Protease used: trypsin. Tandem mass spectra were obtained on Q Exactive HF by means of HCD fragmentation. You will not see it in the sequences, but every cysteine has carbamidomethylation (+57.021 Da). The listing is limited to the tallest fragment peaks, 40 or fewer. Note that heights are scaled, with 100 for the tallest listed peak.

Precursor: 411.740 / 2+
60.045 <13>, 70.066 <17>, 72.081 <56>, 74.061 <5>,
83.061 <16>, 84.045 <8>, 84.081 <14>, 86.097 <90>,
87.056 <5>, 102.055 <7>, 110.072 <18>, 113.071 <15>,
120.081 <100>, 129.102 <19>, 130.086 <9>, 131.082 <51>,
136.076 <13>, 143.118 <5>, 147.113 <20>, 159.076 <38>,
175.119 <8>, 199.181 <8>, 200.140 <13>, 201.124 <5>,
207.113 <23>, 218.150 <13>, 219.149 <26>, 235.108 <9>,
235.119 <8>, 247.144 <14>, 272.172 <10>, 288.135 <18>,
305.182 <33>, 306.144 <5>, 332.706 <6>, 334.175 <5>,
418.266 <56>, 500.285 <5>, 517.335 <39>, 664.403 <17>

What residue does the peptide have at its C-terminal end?
K, lysine.

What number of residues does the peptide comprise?
The peptide is 8 residues long.

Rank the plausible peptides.
ASFVLSAK (prob. 99%)

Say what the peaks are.
- immonium F, 120.081
- immonium L/I, 86.097
- immonium V, 72.081
- y4, 418.266
- a2, 131.082
- y5, 517.335
- b2, 159.076
- y3, 305.182
- internal FV-CO, 219.149
- internal SF-CO, 207.113
- y1, 147.113
- y1-H2O, 129.102
- b3-H2O, 288.135
- y6, 664.403
- internal FV, 247.144
- immonium K-NH3, 84.081
- y2, 218.150
- immonium S, 60.045
- y2-H2O, 200.140
- y1-NH3, 130.086
- internal SF, 235.108
- y6++, 332.706
- b3, 306.144
- b5-H2O, 500.285
- internal SFV, 334.175
- y2-NH3, 201.124

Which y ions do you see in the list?
y1, y2, y3, y4, y5 and y6.